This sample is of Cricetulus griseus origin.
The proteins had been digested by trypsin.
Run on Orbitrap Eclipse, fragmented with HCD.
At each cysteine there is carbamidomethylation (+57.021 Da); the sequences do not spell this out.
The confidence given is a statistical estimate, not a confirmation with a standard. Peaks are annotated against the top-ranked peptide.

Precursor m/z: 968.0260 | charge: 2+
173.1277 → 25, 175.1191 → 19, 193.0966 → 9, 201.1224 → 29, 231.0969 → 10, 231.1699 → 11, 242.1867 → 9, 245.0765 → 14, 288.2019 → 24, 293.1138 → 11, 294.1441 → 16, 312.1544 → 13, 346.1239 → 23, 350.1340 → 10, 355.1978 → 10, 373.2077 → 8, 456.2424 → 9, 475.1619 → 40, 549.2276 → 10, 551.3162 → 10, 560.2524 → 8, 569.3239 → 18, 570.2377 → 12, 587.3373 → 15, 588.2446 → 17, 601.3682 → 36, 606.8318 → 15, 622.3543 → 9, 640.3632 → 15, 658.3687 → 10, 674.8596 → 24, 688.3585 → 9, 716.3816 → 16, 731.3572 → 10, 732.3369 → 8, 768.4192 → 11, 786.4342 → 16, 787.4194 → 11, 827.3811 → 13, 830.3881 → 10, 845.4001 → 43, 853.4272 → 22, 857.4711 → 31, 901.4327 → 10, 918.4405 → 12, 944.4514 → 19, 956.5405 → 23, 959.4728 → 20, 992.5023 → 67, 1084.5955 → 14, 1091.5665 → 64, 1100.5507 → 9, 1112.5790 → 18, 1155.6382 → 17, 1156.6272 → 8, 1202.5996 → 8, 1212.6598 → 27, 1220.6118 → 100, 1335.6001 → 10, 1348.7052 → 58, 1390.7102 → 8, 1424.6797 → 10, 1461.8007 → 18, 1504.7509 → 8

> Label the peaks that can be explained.
231.17 y_2, 350.13 internal-GYE, 355.20 b_4-H2O, 373.21 b_4, 456.24 b_5-H2O, 569.32 b_6-H2O, 587.34 b_6, 640.36 b_7-H2O, 658.37 b_7, 768.42 b_8-H2O, 786.43 b_8, 857.47 b_9, 956.54 b_10, 1084.60 b_11, 1155.64 b_12, 1212.66 b_13, 1348.71 y_13, 1461.80 y_14, 1504.75 b_15

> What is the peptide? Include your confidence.
TGLTTLAQAVQAGYEVTVL, 99%

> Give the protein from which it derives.
Flavin reductase (NADPH) (Blvrb, A0A9J7JXS9), residues 15 to 33.

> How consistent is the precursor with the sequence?
With a calculated m/z of 968.0253, the error comes to +0.7 ppm.